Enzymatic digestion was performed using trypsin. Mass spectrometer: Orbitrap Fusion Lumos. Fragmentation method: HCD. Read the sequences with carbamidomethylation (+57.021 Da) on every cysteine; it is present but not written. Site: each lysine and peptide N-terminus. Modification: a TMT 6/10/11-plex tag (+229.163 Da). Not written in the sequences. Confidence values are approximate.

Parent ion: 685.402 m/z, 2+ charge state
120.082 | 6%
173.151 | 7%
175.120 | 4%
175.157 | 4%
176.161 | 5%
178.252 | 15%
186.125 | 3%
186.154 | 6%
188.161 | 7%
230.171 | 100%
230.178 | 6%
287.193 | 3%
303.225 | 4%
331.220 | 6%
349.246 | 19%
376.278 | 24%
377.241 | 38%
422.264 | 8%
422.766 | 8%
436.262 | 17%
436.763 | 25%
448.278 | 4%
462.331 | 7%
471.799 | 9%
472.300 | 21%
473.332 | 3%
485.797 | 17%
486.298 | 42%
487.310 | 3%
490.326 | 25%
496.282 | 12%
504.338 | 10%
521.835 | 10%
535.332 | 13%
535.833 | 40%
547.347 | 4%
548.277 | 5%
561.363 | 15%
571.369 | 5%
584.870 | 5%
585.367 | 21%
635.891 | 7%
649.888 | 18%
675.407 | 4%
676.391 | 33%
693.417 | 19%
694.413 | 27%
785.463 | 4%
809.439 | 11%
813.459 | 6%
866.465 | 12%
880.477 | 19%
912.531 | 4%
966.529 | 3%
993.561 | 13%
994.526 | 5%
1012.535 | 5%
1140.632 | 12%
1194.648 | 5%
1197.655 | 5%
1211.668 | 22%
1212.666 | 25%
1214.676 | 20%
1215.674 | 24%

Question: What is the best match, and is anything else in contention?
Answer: FLADW(kyn)QK (confidence 0.90)

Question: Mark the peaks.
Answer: Imm-F (120.082) | intact tag (230.171) | a1 (349.246) | y1 (376.278) | b1 (377.241) | a2 (462.331) | y2-NH3 (487.310) | b2 (490.326) | y2 (504.338) | b3 (561.363) | b4 (676.391) | y3 (694.413) | y4 (809.439) | b5 (866.465) | y5 (880.477) | a6 (966.529) | y6 (993.561) | b6 (994.526)

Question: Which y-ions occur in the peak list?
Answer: y1, y2, y3, y4, y5 and y6.

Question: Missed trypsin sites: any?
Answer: None.

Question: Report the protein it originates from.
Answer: Probable transaldolase (tal, B8FZ81), residues 205 to 211.